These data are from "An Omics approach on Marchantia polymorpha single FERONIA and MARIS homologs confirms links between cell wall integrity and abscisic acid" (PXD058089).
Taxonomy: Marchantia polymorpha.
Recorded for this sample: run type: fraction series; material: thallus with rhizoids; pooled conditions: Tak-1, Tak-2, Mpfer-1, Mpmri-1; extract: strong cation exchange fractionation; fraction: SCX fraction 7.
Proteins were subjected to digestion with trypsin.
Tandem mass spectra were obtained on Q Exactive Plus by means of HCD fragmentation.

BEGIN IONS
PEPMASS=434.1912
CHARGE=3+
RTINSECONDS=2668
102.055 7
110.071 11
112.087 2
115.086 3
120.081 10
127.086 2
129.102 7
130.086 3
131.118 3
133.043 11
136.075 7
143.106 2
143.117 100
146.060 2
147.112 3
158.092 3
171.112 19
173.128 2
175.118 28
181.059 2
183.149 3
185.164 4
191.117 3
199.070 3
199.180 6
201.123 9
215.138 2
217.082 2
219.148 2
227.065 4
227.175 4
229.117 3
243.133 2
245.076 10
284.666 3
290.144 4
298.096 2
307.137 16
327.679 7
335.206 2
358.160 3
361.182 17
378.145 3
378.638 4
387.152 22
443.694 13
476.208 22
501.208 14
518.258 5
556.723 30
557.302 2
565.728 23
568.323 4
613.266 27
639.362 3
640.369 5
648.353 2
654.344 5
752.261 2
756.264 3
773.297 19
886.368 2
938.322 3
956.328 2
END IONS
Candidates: {"GLEDLC[Carbamidomethyl]HDADR": "secure, 99%"}
Cleavages seen: 9 of 10; Neutral mass: 1299.552 Da; Residues the ladder does not order: G1-L2
Fragment assignments: 102.055 Imm-E, 110.071 Imm-H, 112.087 Imm-R-NH3, 133.043 Imm-C(cam), 143.117 a_2, 158.092 y_1-NH3, 171.112 b_2, 175.118 y_1, 201.123 int. DL-CO, 215.138 int. LE-CO, 217.082 int. ED-CO, 227.065 int. ED-H2O, 229.117 int. DL, 243.133 int. LE, 245.076 int. ED, 290.144 y_2, 298.096 int. C[Carbamidomethyl]H, 307.137 y_5++, 358.160 int. LED, 361.182 y_3, 378.145 y_6-H2O++, 378.638 y_6-NH3++, 387.152 y_6++, 443.694 y_7++, 476.208 y_4, 501.208 y_8++, 556.723 y_9-H2O++, 565.728 y_9++, 613.266 y_5, 756.264 y_6-NH3, 773.297 y_6